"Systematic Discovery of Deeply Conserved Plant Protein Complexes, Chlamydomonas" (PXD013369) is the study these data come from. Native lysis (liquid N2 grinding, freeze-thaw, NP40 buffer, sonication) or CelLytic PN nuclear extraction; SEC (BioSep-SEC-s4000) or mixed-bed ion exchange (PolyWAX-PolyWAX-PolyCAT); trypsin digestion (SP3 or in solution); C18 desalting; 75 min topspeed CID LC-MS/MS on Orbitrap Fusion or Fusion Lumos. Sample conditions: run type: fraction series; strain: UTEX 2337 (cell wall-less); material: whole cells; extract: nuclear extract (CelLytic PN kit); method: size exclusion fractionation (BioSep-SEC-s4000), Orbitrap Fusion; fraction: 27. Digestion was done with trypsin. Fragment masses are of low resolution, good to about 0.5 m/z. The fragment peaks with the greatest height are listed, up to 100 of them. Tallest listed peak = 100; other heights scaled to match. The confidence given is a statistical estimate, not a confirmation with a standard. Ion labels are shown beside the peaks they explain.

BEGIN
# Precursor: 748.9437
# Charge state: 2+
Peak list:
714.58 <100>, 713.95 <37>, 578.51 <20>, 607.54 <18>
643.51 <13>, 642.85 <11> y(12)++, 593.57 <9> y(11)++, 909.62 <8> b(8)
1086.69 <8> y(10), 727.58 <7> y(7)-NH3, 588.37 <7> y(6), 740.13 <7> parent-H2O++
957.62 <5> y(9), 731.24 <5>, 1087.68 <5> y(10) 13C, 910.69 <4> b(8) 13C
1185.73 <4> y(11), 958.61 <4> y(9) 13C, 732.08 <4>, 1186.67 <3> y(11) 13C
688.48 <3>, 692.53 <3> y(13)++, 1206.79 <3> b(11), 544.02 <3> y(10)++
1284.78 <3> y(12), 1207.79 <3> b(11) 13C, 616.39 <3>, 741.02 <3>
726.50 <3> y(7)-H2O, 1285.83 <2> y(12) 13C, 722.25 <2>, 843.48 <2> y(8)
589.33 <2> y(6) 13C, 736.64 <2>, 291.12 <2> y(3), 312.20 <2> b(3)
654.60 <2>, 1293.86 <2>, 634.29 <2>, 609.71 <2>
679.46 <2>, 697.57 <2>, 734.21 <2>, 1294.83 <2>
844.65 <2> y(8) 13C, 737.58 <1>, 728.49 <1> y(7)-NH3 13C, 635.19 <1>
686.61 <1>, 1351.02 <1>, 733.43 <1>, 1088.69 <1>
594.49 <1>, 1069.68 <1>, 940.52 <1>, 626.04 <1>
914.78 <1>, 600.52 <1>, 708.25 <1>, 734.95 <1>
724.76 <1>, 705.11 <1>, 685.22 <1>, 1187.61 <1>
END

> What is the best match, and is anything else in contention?
LVVVENVRPTVSGK, secure, 99%

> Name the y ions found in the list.
y3, y6, y8, y9, y10, y11, y12 and y13.

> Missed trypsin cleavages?
No missed sites.

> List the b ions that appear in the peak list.
b3, b8 and b11.